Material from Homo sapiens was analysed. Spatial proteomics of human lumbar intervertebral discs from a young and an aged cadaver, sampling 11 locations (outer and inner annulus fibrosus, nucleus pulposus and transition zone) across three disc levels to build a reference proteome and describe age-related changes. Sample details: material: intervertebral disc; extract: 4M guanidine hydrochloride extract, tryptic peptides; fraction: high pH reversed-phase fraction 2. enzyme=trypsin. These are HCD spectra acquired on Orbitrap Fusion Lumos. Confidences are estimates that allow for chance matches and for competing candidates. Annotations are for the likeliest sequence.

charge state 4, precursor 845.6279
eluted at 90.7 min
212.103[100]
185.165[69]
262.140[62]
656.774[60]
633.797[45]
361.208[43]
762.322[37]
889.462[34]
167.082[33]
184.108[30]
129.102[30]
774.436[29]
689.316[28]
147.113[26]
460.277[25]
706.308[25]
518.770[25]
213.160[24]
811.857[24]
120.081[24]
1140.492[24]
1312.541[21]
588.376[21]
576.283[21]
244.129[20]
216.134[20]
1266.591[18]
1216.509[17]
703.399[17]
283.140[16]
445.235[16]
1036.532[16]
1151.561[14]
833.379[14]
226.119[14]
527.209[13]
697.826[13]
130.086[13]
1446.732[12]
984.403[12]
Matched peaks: 147.11 y1 +K | 262.14 y2 +D | 361.21 y3 +V | 460.28 y4 +V | 588.38 y5 +K | 703.40 y6 +D | 774.44 y7 +A | 889.46 y8 +D | 445.24 y8++ | 1036.53 y9 +F | 518.77 y9++ | 1151.56 y10 +D | 576.28 y10++ | 1266.59 y11 +D | 633.80 y11++ | 697.83 y12++ +Q | 213.16 b2 +LV | 129.10 y1-H2O | 130.09 y1-NH3 | 244.13 y2-H2O | 689.32 y12-NH3++ | 185.17 a2 | 184.11 internal-PN-CO | 212.10 internal-PN | 283.14 internal-PGQ | 527.21 internal-PGQED | 120.08 imm. F
Plausible peptides:
* LVPNPGQEDADRDGVGDVC(+47.98)QDDFDADKVVDK (30%)